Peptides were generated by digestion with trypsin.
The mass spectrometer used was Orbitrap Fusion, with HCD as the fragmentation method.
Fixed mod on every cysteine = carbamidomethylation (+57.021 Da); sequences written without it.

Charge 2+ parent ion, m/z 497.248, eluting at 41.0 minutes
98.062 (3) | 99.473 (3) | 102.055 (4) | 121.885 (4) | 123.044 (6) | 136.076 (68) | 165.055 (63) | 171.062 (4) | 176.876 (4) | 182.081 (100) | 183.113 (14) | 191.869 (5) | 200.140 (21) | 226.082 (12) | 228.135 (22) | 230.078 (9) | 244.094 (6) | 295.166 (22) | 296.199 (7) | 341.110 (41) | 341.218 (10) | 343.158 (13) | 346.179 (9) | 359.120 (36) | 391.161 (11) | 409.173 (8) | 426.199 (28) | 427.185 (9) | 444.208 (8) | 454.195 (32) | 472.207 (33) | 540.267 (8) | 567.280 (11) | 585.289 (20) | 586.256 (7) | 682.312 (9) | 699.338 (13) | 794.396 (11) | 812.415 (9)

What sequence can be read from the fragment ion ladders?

With a charge of 2+, the precursor at m/z 497.248 amounts to 992.481 Da as a neutral molecule.

From a start of one proton (1.007), the b ions read from the N-terminal end:
b2 244.094: +243.087 = a gap, perhaps D + Q, or E + N, or G + W
b3 359.120: +115.026 = D
b4 472.207: +113.087 = L/I
b5 585.289: +113.082 = L/I
b6 699.338: +114.049 = N
b7 812.415: +113.077 = L/I
What is left from the last b ion to MH+ less water: 163.06 = Y

What the steps support is [gap 243.087]DLLNLY; they leave the rest open. L stands for leucine or isoleucine, which have the same mass.

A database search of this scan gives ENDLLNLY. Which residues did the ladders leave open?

EN weighs 243.086, for the gap of 243.087.
Total: 992.481 Da calculated, 992.481 Da from the precursor.

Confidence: high, 99%
Assignments:
  102.055 a1
  136.076 Y immonium
  182.081 y1
  200.140 internal-LN-CO
  226.082 b2-H2O
  228.135 internal-LN
  230.078 internal-ND
  244.094 b2
  295.166 y2
  341.110 b3-H2O
  341.218 internal-LLN
  359.120 b3
  444.208 a4
  454.195 b4-H2O
  472.207 b4
  567.280 b5-H2O
  585.289 b5
  682.312 b6-NH3
  699.338 b6
  794.396 b7-H2O
  812.415 b7